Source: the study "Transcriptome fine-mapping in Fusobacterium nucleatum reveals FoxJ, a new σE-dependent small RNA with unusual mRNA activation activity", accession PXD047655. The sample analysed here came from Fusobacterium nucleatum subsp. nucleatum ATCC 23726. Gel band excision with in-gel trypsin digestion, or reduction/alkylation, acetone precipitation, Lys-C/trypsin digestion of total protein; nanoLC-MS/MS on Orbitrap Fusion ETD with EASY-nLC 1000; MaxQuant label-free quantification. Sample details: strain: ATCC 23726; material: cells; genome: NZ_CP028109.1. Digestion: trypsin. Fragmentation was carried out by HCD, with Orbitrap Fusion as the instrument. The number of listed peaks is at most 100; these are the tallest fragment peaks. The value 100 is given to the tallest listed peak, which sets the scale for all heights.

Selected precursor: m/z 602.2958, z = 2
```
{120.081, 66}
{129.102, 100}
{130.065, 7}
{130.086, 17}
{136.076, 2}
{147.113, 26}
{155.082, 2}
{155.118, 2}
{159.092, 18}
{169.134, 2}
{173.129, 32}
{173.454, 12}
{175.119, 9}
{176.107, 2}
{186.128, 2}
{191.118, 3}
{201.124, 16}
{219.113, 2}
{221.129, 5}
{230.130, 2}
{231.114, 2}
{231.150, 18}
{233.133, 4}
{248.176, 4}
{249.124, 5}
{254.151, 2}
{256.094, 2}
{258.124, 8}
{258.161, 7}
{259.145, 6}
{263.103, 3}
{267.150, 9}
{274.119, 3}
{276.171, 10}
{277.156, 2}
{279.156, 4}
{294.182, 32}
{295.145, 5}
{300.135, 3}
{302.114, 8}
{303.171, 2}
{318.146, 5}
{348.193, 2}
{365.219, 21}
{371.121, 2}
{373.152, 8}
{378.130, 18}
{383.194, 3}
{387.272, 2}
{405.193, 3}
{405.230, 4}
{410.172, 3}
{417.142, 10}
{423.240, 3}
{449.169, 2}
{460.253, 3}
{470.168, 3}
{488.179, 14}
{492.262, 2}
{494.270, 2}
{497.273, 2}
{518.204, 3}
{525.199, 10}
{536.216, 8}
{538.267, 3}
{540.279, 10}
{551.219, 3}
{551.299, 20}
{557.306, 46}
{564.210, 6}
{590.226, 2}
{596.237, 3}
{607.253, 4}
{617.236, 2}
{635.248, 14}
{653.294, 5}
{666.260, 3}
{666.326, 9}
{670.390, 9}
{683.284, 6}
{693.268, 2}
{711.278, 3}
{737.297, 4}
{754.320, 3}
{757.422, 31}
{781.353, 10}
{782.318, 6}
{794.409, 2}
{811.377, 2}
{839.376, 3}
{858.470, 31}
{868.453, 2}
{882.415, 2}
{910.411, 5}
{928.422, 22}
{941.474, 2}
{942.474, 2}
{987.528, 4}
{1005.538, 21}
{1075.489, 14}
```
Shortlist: {"KFFDDWAFK": "99%"}
PTMs: none
Elemental formula: C61H78N12O14
Theoretical neutral mass: 1202.5760 Da
Explained intensity: 53%
Bond coverage: 8 of 8
Protein match: ADP-L-glycero-D-manno-heptose-6-epimerase (hldD, Q8RIA5)
Measured neutral mass: 1202.577 Da
Peak identities: 129.102 y(1)-H2O | 120.081 imm. F | 294.182 y(2) | 147.113 y(1) | 928.422 y(7) | 365.219 y(3) | 551.299 y(4) | 378.130 int. FDD | 159.092 imm. W | 130.086 y(1)-NH3 | 488.179 int. DDWA | 1075.489 y(8) | 276.171 b(2) | 525.199 int. FFDD | 417.142 int. DDW | 781.353 y(6) | 666.326 y(5) | 373.152 int. DWA | 258.161 b(2)-H2O | 259.145 b(2)-NH3 | 564.210 int. FDDW | 653.294 b(5) | 318.146 b(5)-H2O 2+ | 910.411 b(7) | 248.176 a(2) | 405.230 b(3)-H2O | 538.267 b(4) | 405.193 int. WAF | 410.172 int. FFD | 423.240 b(3) | 839.376 b(6) | 348.193 y(3)-NH3 | 882.415 a(7) | 277.156 y(2)-NH3 | 811.377 a(6)